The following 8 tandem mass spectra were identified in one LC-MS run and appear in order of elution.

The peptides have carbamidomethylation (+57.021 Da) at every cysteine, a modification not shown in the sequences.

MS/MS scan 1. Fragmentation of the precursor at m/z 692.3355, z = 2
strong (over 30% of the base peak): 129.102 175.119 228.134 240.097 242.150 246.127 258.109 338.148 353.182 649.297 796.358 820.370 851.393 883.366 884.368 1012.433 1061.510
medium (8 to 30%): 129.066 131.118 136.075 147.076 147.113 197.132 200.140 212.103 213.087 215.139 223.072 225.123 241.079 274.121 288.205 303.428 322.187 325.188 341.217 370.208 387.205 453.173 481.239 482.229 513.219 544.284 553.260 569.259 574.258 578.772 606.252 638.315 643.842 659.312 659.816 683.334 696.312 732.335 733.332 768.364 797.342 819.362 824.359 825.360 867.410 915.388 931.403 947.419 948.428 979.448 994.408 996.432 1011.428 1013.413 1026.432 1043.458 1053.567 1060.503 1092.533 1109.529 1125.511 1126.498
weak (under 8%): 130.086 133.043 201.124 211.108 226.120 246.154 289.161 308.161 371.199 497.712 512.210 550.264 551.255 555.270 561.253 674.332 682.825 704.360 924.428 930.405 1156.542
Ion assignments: y(1)+ +K = 147.113 | y(4)+ +SM(+15.99)T = 482.229 | y(5)+ +S = 569.259 | y(7)+ +AQ = 768.364 | y(8)+ +M(+15.99) = 915.388 | y(9)+ +Q = 1043.458 | y(10)+ +L = 1156.542 | y(10)++ = 578.772 | b(2)+ +LN = 228.134 | b(3)+ +L = 341.217 | y(1)-H2O+ = 129.102 | y(1)-NH3+ = 130.086 | y(5)-H2O+ = 551.255 | y(7)-CH4SO+ = 704.360 | y(8)-CH4SO+ = 851.393 | y(9)-CH4SO+ = 979.448 | y(9)-NH3+ = 1026.432 | y(9)-H2O++ = 513.219 | y(10)-CH4SO+ = 1092.533 | b(2)-NH3+ = 211.108 | a(2)+ = 200.140 | parent-H2O++ = 683.334
Proposed peptide: LNLQM(+15.99)AQSSM(+15.99)TK
Assignment confidence: fairly high
Also possible: -
Elemental formula: C55H98N16O21S2
Bond coverage: 7 of 11
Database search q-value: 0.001

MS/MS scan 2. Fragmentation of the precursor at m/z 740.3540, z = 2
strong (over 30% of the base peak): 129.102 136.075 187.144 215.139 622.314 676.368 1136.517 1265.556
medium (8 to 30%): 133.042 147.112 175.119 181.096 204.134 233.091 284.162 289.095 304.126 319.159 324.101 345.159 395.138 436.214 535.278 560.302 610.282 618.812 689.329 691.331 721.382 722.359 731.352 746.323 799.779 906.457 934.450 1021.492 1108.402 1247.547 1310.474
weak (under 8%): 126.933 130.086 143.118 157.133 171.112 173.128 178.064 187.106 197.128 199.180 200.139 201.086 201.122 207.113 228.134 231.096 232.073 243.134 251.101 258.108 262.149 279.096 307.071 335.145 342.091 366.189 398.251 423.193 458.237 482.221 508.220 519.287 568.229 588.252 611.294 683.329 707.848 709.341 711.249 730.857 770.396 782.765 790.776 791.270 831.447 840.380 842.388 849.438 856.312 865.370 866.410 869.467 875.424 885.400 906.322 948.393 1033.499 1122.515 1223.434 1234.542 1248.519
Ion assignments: y(1)+ +R = 175.119 | y(2)+ +S = 262.149 | y(4)+ +SS = 436.214 | y(5)+ +V = 535.278 | y(6)+ +S = 622.314 | y(7)+ +V = 721.382 | y(8)+ +Q = 849.438 | y(9)+ +G = 906.457 | y(10)+ +D = 1021.492 | y(11)+ +D = 1136.517 | y(12)+ +E = 1265.556 | b(2)+ +TI = 215.139 | y(12)-H2O+ = 1247.547 | y(12)-NH3+ = 1248.519 | b(2)-H2O+ = 197.128 | b(8)-H2O+ = 840.380 | a(2)+ = 187.144 | parent-H2O++ = 731.352 | internal VS = 187.106 | internal QV-CO = 200.139 | internal QV = 228.134 | internal IE = 243.134
Proposed peptide: TIEDDGQVSVSSSR
Assignment confidence: fairly high
Also possible: -
Elemental formula: C58H98N18O27
Bond coverage: 11 of 13
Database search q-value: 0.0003

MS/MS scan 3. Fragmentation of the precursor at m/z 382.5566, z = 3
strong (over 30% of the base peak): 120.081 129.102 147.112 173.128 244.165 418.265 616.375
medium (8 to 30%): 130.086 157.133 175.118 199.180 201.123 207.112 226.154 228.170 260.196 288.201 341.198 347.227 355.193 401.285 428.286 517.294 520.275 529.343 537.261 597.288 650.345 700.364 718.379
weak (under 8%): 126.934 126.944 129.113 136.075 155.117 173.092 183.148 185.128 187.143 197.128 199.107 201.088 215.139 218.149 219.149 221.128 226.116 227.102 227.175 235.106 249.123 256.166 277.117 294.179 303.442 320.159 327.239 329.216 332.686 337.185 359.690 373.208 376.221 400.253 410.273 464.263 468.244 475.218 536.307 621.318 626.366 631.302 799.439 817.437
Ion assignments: y(1)+ +K = 147.112 | y(2)+ +P = 244.165 | y(3)+ +E = 373.208 | y(4)+ +F = 520.275 | y(5)+ +T = 621.318 | y(6)+ +P = 718.379 | y(6)++ = 359.690 | y(7)+ +V = 817.437 | b(2)+ +TV = 201.123 | b(3)+ +K = 329.216 | b(4)+ +V = 428.286 | y(1)-H2O+ = 129.102 | y(1)-NH3+ = 130.086 | y(2)-H2O+ = 226.154 | y(3)-H2O+ = 355.193 | y(6)-H2O+ = 700.364 | y(7)-H2O+ = 799.439 | y(8)-H2O++ = 464.263 | b(4)-H2O+ = 410.273 | a(2)+ = 173.128 | internal VP = 197.128 | internal PT = 199.107 | internal TF-CO = 221.128 | internal EP = 227.102 | internal VK = 228.170 | internal TF = 249.123 | internal FE = 277.117 | internal VKV = 327.239 | internal PTFE = 475.218 | imm F = 120.081
Proposed peptide: TVKVPTFEPK
Assignment confidence: high
Also possible: -
Elemental formula: C54H88N12O15
Bond coverage: 8 of 9
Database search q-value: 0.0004

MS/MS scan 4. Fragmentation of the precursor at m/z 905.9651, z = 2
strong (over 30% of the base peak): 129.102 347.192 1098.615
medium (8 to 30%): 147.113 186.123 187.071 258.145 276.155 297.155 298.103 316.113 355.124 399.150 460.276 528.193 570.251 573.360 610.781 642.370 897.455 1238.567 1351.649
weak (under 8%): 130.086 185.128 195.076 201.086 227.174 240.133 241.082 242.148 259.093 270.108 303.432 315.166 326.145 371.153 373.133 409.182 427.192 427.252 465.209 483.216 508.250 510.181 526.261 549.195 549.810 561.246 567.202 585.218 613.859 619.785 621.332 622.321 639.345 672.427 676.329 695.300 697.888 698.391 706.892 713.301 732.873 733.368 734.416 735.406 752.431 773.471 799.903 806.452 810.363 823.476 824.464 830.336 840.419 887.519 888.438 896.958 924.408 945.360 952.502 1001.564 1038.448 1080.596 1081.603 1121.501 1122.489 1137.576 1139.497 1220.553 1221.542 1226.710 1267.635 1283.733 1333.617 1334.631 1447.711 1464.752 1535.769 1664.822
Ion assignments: y(1)+ +K = 147.113 | y(2)+ +E = 276.155 | y(3)+ +A = 347.192 | y(4)+ +L = 460.276 | y(5)+ +L = 573.360 | y(6)+ +V = 672.427 | y(7)+ +T = 773.471 | y(8)+ +N = 887.519 | y(9)+ +N = 1001.564 | y(10)+ +P = 1098.615 | y(10)++ = 549.810 | y(11)+ +K = 1226.710 | y(11)++ = 613.859 | y(12)+ +G = 1283.733 | y(12)++ = 642.370 | y(13)++ +E = 706.892 | b(3)+ +(-17.03)-QTG = 270.108 | b(4)+ +E = 399.150 | b(5)+ +E = 528.193 | b(6)+ +G = 585.218 | b(8)+ +KP = 810.363 | b(9)+ +N = 924.408 | b(10)+ +N = 1038.448 | b(11)+ +T = 1139.497 | b(11)++ = 570.251 | b(12)+ +V = 1238.567 | b(12)++ = 619.785 | b(13)+ +L = 1351.649 | b(13)++ = 676.329 | b(14)++ +L = 732.873 | b(15)+ +A = 1535.769 | b(16)+ +E = 1664.822 | y(1)-H2O+ = 129.102 | y(1)-NH3+ = 130.086 | y(2)-H2O+ = 258.145 | y(10)-H2O+ = 1080.596 | y(13)-H2O++ = 697.888 | b(2)-H2O+ = 195.076 | b(5)-H2O+ = 510.181 | b(6)-H2O+ = 567.202 | b(7)-H2O+ = 695.300 | b(11)-H2O++ = 561.246 | b(12)-H2O+ = 1220.553 | b(12)-NH3+ = 1221.542 | b(12)-H2O++ = 610.781 | b(13)-NH3+ = 1334.631 | b(14)-NH3+ = 1447.711 | a(4)+ = 371.153 | parent-H2O++ = 896.958 | parent-NH3++ = 897.455 | internal LA = 185.128 | internal GK = 186.123 | internal GE = 187.071 | internal AE = 201.086 | internal LL = 227.174 | internal EE-H2O = 241.082 | internal EE = 259.093 | internal EGK-H2O = 297.155 | internal GEE-H2O = 298.103 | internal EGK = 315.166 | internal GEE = 316.113 | internal PNN = 326.145 | internal GEEG = 373.133 | internal PNNT = 427.192 | internal LLAE = 427.252 | internal PNNTV = 526.261 | internal PNNTVL = 639.345 | y(13)-H2O++ isotope = 698.391 | b(14)++ isotope = 733.368
Proposed peptide: (-17.03)-QTGEEGKPNNTVLLAEK
Assignment confidence: high
Also possible: -
Elemental formula: C77H127N21O29
Bond coverage: 14 of 16
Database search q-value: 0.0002

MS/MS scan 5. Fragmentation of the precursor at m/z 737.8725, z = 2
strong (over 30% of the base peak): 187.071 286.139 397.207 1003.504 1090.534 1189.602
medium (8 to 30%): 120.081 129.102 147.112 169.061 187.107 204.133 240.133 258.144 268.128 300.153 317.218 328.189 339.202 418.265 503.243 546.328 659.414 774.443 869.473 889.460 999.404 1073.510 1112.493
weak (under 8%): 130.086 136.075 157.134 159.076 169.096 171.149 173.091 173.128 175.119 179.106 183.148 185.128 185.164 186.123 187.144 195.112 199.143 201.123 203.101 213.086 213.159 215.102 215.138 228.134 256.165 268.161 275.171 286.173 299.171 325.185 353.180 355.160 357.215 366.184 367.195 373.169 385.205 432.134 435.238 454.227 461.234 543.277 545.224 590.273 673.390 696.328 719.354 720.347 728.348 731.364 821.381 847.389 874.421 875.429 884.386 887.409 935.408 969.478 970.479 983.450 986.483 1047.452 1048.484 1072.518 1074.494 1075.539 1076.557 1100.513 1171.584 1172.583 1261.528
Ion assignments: y(1)+ +K = 147.112 | y(2)+ +G = 204.133 | y(3)+ +L = 317.218 | y(4)+ +T = 418.265 | y(5)+ +Q = 546.328 | y(8)+ +DDL = 889.460 | y(9)+ +N = 1003.504 | y(10)+ +S = 1090.534 | y(11)+ +V = 1189.602 | b(2)+ +EG = 187.071 | b(3)+ +V = 286.139 | b(4)+ +V = 385.205 | y(1)-H2O+ = 129.102 | y(1)-NH3+ = 130.086 | y(2)-H2O+ = 186.123 | y(2)-NH3+ = 187.107 | y(9)-NH3+ = 986.483 | y(10)-H2O+ = 1072.518 | y(10)-NH3+ = 1073.510 | y(11)-H2O+ = 1171.584 | y(11)-NH3+ = 1172.583 | b(2)-H2O+ = 169.061 | b(3)-H2O+ = 268.128 | b(4)-H2O+ = 367.195 | b(5)-H2O+ = 454.227 | a(2)+ = 159.076 | a(3)+ = 258.144 | a(4)+ = 357.215 | internal VV-CO = 171.149 | internal TL-CO = 187.144 | internal VV = 199.143 | internal TL = 215.138 | internal GVV = 256.165 | internal SNDD = 432.134
Proposed peptide: EGVVSNDDLQTLGK
Assignment confidence: high
Also possible: -
Elemental formula: C61H103N17O25
Bond coverage: 10 of 13
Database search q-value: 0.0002

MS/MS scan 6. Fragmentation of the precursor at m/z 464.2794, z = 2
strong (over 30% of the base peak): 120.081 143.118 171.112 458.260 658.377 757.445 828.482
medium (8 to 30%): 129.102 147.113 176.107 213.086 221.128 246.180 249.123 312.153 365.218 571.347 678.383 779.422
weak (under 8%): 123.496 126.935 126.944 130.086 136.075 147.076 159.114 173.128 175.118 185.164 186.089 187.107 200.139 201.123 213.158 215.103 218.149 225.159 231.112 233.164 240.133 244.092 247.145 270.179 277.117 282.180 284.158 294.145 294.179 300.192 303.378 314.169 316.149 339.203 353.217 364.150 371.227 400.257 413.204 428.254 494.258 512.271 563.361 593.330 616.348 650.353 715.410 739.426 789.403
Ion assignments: y(1)+ +K = 147.113 | y(2)+ +V = 246.180 | y(4)+ +PD = 458.260 | y(5)+ +L = 571.347 | y(6)+ +S = 658.377 | y(7)+ +V = 757.445 | y(8)+ +A = 828.482 | b(2)+ +VA = 171.112 | b(3)+ +V = 270.179 | y(1)-H2O+ = 129.102 | y(1)-NH3+ = 130.086 | b(4)-H2O+ = 339.203 | a(2)+ = 143.118 | internal VS-CO = 159.114 | internal SL-CO = 173.128 | internal VS = 187.107 | internal SL = 201.123 | internal PD = 213.086 | internal DV = 215.103 | internal VSL-H2O = 282.180 | internal VSL = 300.192 | internal PDV = 312.153 | internal AVSL = 371.227 | internal SLPD = 413.204
Proposed peptide: VAVSLPDVK
Assignment confidence: high
Also possible: -
Elemental formula: C42H74N10O13
Bond coverage: 7 of 8
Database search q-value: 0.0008

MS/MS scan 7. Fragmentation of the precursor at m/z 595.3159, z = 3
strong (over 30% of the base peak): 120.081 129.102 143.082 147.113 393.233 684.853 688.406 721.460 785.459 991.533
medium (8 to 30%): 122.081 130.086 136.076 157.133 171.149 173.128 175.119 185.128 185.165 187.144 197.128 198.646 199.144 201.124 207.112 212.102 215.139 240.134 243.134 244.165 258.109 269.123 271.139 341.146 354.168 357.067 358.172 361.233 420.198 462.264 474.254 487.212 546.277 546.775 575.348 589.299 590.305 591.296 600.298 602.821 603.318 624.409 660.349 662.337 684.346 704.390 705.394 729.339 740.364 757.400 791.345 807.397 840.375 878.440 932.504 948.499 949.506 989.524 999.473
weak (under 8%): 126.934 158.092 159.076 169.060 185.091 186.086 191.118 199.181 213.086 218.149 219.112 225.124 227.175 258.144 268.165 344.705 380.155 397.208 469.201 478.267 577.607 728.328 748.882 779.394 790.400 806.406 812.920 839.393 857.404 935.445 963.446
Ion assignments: y(1)+ +K = 147.113 | y(2)+ +A = 218.149 | y(4)+ +M(+15.99)L = 478.267 | y(6)+ +PI = 688.406 | y(6)++ = 344.705 | y(7)+ +P = 785.459 | y(7)++ = 393.233 | y(13)++ = 757.400 | b(2)+ +AA = 143.082 | b(3)+ +Q = 271.139 | b(9)+ = 999.473 | y(1)-H2O+ = 129.102 | y(1)-NH3+ = 130.086 | y(2)-NH3+ = 201.124 | y(6)-CH4SO+ = 624.409 | y(7)-CH4SO+ = 721.460 | y(7)-CH4SO++ = 361.233 | y(13)-NH3++ = 748.882 | y(14)-NH3++ = 812.920 | internal KND = 358.172 | internal EKND = 487.212
Proposed peptide: AAQELEKNDPPIM(+15.99)LAK
Assignment confidence: fairly high
Also possible: -
Elemental formula: C77H130N20O26S
Bond coverage: 7 of 15
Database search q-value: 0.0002

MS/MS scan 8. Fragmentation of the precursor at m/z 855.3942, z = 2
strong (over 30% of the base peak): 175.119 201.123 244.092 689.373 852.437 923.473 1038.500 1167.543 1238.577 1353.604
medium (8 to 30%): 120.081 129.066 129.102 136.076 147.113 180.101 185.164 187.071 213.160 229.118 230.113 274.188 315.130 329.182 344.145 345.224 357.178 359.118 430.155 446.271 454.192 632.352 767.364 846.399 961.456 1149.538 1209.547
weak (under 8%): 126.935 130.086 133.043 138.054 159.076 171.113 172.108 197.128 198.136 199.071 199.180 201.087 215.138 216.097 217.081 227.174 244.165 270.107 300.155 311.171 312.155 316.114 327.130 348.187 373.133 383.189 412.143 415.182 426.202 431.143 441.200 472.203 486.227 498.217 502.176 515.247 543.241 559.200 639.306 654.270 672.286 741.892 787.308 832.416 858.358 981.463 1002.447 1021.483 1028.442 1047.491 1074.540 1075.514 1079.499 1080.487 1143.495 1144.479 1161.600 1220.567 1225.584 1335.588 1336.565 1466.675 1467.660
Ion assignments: y(1)+ +R = 175.119 | y(2)+ +V = 274.188 | y(3)+ +A = 345.224 | y(4)+ +T = 446.271 | y(5)+ +W = 632.352 | y(6)+ +G = 689.373 | y(7)+ +Y = 852.437 | y(8)+ +A = 923.473 | y(9)+ +D = 1038.500 | y(10)+ +E = 1167.543 | y(11)+ +A = 1238.577 | y(12)+ +D = 1353.604 | b(2)+ +GA = 129.066 | b(3)+ +D = 244.092 | b(4)+ +I = 357.178 | b(5)+ +D = 472.203 | b(6)+ +A = 543.241 | b(7)+ +E = 672.286 | b(8)+ +D = 787.308 | y(9)-NH3+ = 1021.483 | y(10)-H2O+ = 1149.538 | y(11)-H2O+ = 1220.567 | y(12)-H2O+ = 1335.588 | b(5)-H2O+ = 454.192 | b(7)-H2O+ = 654.270 | a(3)+ = 216.097 | a(4)+ = 329.182 | a(6)+ = 515.247 | internal AD-CO = 159.076 | internal AV = 171.113 | internal AD = 187.071 | internal AE = 201.087 | internal DI-CO = 201.123 | internal DI = 229.118 | internal ADI = 300.155 | internal DAE = 316.114 | internal DID = 344.145 | internal ADID = 415.182 | internal DAED = 431.143 | imm Y = 136.076
Proposed peptide: GADIDAEDAYGWTAVR
Assignment confidence: high
Also possible: -
Elemental formula: C74H108N20O27
Bond coverage: 14 of 15
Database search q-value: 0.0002

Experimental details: Cleavage enzyme: trypsin. Dissociation method: HCD.